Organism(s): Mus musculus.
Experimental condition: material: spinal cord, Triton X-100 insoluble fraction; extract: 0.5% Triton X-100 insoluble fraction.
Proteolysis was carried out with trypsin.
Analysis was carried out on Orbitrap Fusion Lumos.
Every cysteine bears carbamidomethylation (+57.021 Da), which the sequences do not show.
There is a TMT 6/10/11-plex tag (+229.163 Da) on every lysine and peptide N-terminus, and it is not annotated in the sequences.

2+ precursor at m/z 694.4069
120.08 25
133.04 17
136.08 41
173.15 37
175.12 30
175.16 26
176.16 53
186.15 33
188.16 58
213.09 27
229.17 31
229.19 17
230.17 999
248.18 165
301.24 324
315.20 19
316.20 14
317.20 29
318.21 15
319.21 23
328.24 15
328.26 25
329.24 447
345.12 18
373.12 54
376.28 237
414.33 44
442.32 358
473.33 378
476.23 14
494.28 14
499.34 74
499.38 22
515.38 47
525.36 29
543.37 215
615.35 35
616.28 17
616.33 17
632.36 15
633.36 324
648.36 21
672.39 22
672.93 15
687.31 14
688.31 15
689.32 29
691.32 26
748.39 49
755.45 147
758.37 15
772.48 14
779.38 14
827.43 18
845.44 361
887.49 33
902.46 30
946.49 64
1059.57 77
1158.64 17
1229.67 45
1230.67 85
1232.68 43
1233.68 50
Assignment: VLTPDCPK
Estimated confidence: secure, 99%
PTMs: only the fixed ones; Formula: C56[13C]8H108N12[15N]2O17S; Theoretical neutral mass: 1386.7947 Da; Matched intensity: 76%; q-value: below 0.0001; Source protein: Glutamate receptor 4 (Gria4, Q9Z2W8)
Peak labels: 133.04: C(cam) immonium; 213.09: PD internal; 230.17: cleaved tag; 301.24: a1; 329.24: b1; 373.12: PDC internal; 376.28: y1; 414.33: a2; 442.32: b2; 473.33: y2; 515.38: a3; 525.36: b3-H2O; 543.37: b3; 615.35: y3-H2O; 616.33: y3-NH3; 633.36: y3; 748.39: y4; 755.45: b5; 827.43: y5-H2O; 845.44: y5; 946.49: y6; 1059.57: y7